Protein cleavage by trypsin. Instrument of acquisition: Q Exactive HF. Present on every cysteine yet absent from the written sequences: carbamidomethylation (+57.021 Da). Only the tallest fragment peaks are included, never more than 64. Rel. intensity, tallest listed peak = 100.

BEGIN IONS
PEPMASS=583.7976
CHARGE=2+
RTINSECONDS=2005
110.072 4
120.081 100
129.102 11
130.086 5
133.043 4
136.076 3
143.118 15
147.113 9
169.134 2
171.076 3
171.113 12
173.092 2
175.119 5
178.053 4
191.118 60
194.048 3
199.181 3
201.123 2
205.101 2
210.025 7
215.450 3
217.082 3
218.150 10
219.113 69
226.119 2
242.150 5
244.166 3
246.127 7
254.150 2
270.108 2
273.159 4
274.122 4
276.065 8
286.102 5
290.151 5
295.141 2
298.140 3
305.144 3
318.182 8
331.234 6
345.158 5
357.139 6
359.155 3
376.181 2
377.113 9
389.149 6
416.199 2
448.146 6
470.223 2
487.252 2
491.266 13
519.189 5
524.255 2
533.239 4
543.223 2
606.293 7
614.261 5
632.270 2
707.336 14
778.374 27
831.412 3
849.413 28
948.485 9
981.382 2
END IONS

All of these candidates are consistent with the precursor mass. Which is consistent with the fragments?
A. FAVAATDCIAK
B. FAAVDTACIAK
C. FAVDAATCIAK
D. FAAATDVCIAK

Choose A, FAVAATDCIAK.

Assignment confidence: 0.99
Fragment ions:
- 120.081: imm(F)
- 129.102: y1-H2O
- 130.086: y1-NH3
- 133.043: imm(C(cam))
- 143.118: AV-CO internal
- 147.113: y1
- 171.113: AV internal
- 173.092: AT internal
- 191.118: a2
- 201.123: y2-NH3
- 217.082: TD internal
- 218.150: y2
- 219.113: b2
- 242.150: AVA internal
- 246.127: CI-CO internal
- 274.122: CI internal
- 276.065: DC internal
- 318.182: b3
- 331.234: y3
- 345.158: CIA internal
- 359.155: AATD internal
- 377.113: TDC internal
- 389.149: DCI internal
- 491.266: y4
- 606.293: y5
- 707.336: y6
- 778.374: y7
- 831.412: y8-H2O
- 849.413: y8
- 948.485: y9